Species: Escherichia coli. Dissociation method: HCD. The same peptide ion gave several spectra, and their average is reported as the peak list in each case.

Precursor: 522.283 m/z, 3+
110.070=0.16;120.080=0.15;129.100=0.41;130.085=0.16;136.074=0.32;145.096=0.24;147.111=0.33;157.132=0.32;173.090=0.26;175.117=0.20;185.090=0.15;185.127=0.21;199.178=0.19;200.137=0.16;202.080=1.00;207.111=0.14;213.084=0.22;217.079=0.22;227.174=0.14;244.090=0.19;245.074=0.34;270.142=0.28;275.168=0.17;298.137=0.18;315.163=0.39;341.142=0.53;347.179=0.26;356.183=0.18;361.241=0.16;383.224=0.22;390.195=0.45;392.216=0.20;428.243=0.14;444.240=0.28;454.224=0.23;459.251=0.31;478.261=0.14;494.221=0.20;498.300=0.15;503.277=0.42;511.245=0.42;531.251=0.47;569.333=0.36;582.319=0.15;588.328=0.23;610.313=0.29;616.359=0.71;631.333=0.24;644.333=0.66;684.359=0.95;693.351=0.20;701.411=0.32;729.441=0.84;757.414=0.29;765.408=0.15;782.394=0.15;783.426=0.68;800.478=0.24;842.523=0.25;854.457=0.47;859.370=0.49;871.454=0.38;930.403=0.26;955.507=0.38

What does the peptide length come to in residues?
Peptide length = 15 residues.

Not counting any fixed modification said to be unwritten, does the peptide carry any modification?
None.

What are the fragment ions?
{"147.11": "y1", "361.24": "y3", "498.30": "y4", "569.33": "y5", "684.36": "y6", "783.43": "y7", "392.22": "y7++", "854.46": "y8", "955.51": "y9", "478.26": "y9++", "213.08": "b2", "341.14": "b3", "454.22": "b4", "511.25": "b5", "610.31": "b6", "782.39": "b8", "129.10": "y1-H2O", "130.09": "y1-NH3", "494.22": "b5-NH3", "693.35": "b7-H2O", "185.09": "a2", "582.32": "a6", "110.07": "immonium H"}

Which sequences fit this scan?
1. PDQLGVTAVDAHTLK (99%)